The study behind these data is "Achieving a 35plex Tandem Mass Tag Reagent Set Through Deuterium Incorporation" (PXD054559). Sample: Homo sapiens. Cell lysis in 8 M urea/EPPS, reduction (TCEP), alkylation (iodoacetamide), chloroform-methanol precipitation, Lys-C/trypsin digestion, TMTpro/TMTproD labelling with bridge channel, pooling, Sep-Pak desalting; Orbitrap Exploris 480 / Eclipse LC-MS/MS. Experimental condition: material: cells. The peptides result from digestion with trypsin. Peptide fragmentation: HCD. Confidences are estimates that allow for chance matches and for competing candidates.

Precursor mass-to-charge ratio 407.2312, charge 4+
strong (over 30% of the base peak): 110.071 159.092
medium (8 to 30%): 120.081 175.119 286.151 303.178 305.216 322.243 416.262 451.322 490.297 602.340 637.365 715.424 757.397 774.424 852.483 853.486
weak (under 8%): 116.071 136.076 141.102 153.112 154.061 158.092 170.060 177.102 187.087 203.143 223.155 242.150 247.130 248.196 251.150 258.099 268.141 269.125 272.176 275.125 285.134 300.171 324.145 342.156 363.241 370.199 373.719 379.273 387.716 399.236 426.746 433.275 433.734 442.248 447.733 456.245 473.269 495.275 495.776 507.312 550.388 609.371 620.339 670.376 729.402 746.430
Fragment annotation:
  175.119 y1 +R
  303.178 y2 +Q
  416.262 y3 +L
  602.340 y4 +W
  715.424 y5 +L
  852.483 y6 +H
  426.746 y6²⁺
  495.275 y7²⁺ +H
  433.275 b1 +[+304.2071]-Q
  490.297 b2 +G
  637.365 b3 +F
  774.424 b4 +H
  387.716 b4²⁺
  456.245 b5²⁺ +H
  158.092 y1-NH3
  286.151 y2-NH3
  399.236 y3-NH3
  473.269 b2-NH3
  620.339 b3-NH3
  757.397 b4-NH3
  447.733 b5-NH3²⁺
  609.371 a3
  746.430 a4
  223.155 HL-CO internal
  242.150 LQ internal
  247.130 HH-CO internal
  251.150 HL internal
  272.176 LW-CO internal
  275.125 HH internal
  285.134 FH internal
  300.171 LW internal
  342.156 GFH internal
  110.071 immonium H
  120.081 immonium F
  159.092 immonium W
  305.216 intact tag
  495.776 y7²⁺ M+1
Proposed sequence: [+304.2071]-QGFHHLWLQR
How sure: very strong, 99%
PTMs: a TMTpro tag on the N-terminus | Calculated monoisotopic mass: 1624.8911 Da | Error: +2.8 ppm | Share of listed intensity explained: 78% | Cleavages seen: 9 of 9